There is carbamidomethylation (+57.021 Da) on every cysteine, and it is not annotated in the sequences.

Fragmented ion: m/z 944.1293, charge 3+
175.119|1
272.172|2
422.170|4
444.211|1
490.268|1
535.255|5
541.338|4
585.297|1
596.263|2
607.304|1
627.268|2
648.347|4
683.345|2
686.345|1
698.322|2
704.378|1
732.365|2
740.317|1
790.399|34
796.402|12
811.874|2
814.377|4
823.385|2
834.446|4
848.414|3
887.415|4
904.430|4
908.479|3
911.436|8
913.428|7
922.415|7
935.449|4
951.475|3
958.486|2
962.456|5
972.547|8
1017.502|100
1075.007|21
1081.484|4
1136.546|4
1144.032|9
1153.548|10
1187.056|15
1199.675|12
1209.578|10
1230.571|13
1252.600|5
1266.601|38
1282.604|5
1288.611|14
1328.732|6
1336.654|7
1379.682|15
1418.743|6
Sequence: VASLSSHDPLEDSRPFEEANVVFER (probable)
Calculated monoisotopic mass: 2829.3570 Da | Precursor mass error: +3.2 ppm | Explained intensity: 47% | Backbone bonds with an ion: 10 of 24 | Protein match: XPA binding protein 2 family protein (BN1205_106640, B6KR44) | Protein positions: 102-126 | Protein's organism: Toxoplasma gondii
Assignments: y1+ at 175.119, y13++ at 790.399, b15++ at 796.402, y7+ at 834.446, y17++ at 1017.502, y18++ at 1075.007, b11+ at 1136.546, y20++ at 1187.056, y21++ at 1230.571, y11+ at 1336.654

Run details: Species listed for the study: Homo sapiens and Toxoplasma gondii RH. Sample conditions: strain: RH AP2XII-1 mAID / AP2XI-2 mAID; material: infected human foreskin fibroblast cells; genotype: AP2XII-1 and AP2XI-2 conditional double knockdown (auxin-inducible degron); treatment: indole-3-acetic acid (AP2 depletion); time: 48 h; medium: DMEM with 10% fetal bovine serum. Peptides were produced with trypsin as the protease. Which instrument? Q Exactive HF.